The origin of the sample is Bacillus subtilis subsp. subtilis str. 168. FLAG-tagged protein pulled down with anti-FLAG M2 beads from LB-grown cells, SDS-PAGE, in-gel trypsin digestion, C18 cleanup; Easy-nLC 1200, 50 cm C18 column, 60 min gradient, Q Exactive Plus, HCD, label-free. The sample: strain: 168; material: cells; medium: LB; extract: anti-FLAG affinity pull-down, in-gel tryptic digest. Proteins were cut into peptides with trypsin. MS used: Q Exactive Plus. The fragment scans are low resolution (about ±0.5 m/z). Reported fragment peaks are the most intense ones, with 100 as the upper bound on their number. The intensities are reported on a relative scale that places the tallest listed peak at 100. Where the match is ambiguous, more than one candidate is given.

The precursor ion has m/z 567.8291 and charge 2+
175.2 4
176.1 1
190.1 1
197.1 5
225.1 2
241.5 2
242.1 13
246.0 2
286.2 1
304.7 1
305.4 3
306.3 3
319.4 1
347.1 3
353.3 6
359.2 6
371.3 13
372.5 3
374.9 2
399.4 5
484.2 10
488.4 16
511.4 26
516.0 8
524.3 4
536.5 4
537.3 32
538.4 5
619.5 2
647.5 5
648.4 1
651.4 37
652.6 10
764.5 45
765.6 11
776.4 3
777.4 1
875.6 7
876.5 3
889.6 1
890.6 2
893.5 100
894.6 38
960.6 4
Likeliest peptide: LKELYELAR
Confidence: 99%
Formula: C52H87N13O15; Calculated mass: 1133.6445 Da; Error: -0.7 ppm; Explained intensity: 79%; Bond coverage: 8 of 8; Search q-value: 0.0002; Protein: Transcription termination factor Rho (rho, Q03222); Residues: 14-22; Taxon: Bacillus subtilis; Residues whose order the peaks leave open: none
Identified fragments: 175.2 y1 | 242.1 b2 | 353.3 b3-H2O | 359.2 y3 | 371.3 b3 | 372.5 b3 iso1 | 484.2 b4 | 488.4 y4 | 511.4 y8^2 | 647.5 b5 | 648.4 b5 iso1 | 651.4 y5 | 652.6 y5 iso1 | 764.5 y6 | 765.6 y6 iso1 | 776.4 b6 | 777.4 b6 iso1 | 875.6 y7-H2O | 889.6 b7 | 893.5 y7 | 894.6 y7 iso1 | 960.6 b8